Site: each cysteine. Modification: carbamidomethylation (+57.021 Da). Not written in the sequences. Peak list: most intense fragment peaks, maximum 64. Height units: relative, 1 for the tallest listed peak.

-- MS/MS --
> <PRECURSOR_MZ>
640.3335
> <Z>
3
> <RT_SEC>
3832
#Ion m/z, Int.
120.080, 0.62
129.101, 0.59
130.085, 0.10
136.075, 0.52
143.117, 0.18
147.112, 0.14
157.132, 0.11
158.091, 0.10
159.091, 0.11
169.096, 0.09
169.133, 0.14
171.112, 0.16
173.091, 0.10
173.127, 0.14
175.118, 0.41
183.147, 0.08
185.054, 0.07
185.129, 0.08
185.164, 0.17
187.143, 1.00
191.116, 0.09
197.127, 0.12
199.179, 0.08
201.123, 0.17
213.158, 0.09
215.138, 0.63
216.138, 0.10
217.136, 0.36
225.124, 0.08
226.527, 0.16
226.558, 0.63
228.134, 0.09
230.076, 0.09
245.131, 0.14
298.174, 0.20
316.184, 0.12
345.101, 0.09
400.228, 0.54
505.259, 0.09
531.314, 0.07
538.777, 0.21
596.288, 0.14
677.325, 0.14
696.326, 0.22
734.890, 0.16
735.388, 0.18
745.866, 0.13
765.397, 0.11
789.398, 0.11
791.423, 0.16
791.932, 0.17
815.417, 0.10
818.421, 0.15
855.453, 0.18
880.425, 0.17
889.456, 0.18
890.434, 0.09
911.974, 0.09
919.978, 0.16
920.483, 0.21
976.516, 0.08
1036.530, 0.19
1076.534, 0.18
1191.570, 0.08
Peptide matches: {"TLTIVAEDPVDHLDPQR": "99%"}
PTMs: none
Monoisotopic mass: 1917.9796 Da
Precursor error: -0.5 ppm
Share of listed intensity explained: 36%
Backbone bonds with an ion: 10 of 16
Measured neutral mass: 1917.979 Da
Order not shown by the fragments: T1-L2, A6-E7, P9-V10, H12-D14, P15-Q16
What each peak is:
- 158.091: y1-NH3
- 175.118: y1
- 187.143: a2
- 197.127: b2-H2O
- 215.138: b2
- 298.174: b3-H2O
- 316.184: b3
- 400.228: y3
- 538.777: y9++
- 596.288: y10++
- 677.325: internal-PVDHLD
- 696.326: y12++
- 745.866: y13++
- 765.397: y6
- 880.425: y7
- 1076.534: y9
- 1191.570: y10

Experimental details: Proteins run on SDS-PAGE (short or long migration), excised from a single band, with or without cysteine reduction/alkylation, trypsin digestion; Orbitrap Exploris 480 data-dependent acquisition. Sample conditions: material: tomb wall material. Peptides were produced with trypsin as the protease. Instrument: Orbitrap Exploris 480.